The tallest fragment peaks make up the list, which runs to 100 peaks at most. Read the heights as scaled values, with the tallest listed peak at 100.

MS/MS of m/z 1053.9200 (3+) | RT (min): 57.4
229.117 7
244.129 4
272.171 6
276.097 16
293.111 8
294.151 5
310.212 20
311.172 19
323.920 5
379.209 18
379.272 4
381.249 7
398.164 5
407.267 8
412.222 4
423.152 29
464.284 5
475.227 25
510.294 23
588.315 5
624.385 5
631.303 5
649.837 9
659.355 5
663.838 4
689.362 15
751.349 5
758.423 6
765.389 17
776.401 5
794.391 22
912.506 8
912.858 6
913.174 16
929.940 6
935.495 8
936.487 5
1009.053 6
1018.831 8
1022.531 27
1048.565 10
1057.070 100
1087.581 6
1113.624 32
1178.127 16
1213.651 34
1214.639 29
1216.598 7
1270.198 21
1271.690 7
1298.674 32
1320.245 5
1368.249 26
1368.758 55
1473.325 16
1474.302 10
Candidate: NVPLPVIAELPPKVSVFVPPRDGFFGNPR isolated at M+1 [moderate, 80%]; alternatively N[+0.9840]VPLPVIAELPPKVSVFVPPRDGFFGNPR [very low, 10%]
What each peak is (first sequence): 272.171 y2, 794.391 y7, 1057.070 y19++, 1113.624 y20++, 1178.127 y21++, 1213.651 y22++, 1270.198 y23++, 1368.249 y25++, 1473.325 y27++, 311.172 b3, 1048.565 y19-NH3++, 310.212 int VPL, 381.249 int PVIA, 407.267 int VPLP, 510.294 int PVIAE, 1368.758 y25++ 13C

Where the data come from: The material is from Homo sapiens. Recorded for this sample: material: lung tissue; clinical group: lung squamous cell carcinoma tumor; method: label-free LC-MS/MS, Q Exactive, basic reversed-phase fractionation; fraction: bRPLC fraction 02. enzyme=trypsin. Ions fragmented via HCD.